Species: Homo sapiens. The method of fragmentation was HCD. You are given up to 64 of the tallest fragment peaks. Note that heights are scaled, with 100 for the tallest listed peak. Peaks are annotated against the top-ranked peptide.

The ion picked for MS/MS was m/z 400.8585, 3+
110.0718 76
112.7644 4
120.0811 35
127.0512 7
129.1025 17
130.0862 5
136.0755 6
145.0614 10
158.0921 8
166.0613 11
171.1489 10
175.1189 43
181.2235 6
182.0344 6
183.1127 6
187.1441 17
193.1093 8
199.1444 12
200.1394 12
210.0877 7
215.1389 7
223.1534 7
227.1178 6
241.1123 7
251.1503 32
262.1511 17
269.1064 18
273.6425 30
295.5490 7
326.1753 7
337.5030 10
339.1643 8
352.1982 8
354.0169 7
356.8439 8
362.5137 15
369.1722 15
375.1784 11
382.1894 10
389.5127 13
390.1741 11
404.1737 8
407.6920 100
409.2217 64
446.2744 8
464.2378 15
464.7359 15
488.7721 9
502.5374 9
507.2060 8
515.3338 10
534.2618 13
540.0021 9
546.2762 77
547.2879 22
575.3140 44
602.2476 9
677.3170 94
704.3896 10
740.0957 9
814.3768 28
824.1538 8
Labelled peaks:
m/z 110.07: imm H
m/z 120.08: imm F
m/z 145.06: a2
m/z 158.09: y1-NH3
m/z 175.12: y1
m/z 187.14: TL-CO internal
m/z 215.14: TL internal
m/z 223.15: LH-CO internal
m/z 241.11: HM-CO internal
m/z 251.15: LH internal
m/z 262.15: y2
m/z 269.11: HM internal
m/z 273.64: y4²⁺
m/z 339.16: y5²⁺
m/z 352.20: TLH internal
m/z 362.51: y9³⁺
m/z 369.17: b4-H2O
m/z 382.19: LHM internal
m/z 407.69: y6²⁺
m/z 409.22: y3
m/z 464.24: y7²⁺
m/z 464.74: y7²⁺+i
m/z 534.26: y9-H2O²⁺
m/z 546.28: y4
m/z 677.32: y5
m/z 814.38: y6
Potential peptides:
  DGTLHMHFSR: very high
Mods: none
Elemental formula: C51H77N17O15S
Calculated mass: 1199.5506 Da
Explained intensity: 68%
Bonds covered: 8 of 9
From protein: RNA-binding protein NOB1 (NOB1, Q9ULX3)
Taxon: Homo sapiens
Precursor neutral mass: 1199.554 Da
Order not fixed by the main ion series: G2-T3